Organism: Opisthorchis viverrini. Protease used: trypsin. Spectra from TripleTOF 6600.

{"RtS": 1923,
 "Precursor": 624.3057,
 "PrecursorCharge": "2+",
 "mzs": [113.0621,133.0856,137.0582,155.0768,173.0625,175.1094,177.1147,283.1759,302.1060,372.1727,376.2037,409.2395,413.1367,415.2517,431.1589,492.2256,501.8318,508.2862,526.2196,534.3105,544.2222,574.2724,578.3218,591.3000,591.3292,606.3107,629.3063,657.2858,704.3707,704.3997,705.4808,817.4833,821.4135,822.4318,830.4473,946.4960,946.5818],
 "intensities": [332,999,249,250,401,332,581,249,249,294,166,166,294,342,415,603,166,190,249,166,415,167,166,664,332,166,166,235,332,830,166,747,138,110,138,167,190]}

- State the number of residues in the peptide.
  Its length is 10 residues.

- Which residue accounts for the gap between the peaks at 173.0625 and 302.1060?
  Gap 129.0435: glutamate (E), residue mass 129.0426.

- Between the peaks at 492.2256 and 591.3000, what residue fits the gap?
  With a residue mass of 99.0684, valine (V) matches the gap of 99.0744.

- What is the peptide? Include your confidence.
  GDEELIVWMR, confident

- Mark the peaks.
  b2 at 173.0625, b3 at 302.1060, internal-EEL at 372.1727, y6(2+) at 409.2395, b4-18 at 413.1367, y3 at 492.2256, b5-18 at 526.2196, b5 at 544.2222, y4-17 at 574.2724, y4 at 591.3000, a6 at 629.3063, b6 at 657.2858, y5 at 704.3997, y6 at 817.4833, y7 at 946.4960

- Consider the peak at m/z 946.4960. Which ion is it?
  Peak m/z 946.4960 -> y7: the last 7 residues (ELIVWMR), charge 1+.

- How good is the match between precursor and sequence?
  The computed m/z is 624.3081; the error is therefore -3.8 ppm.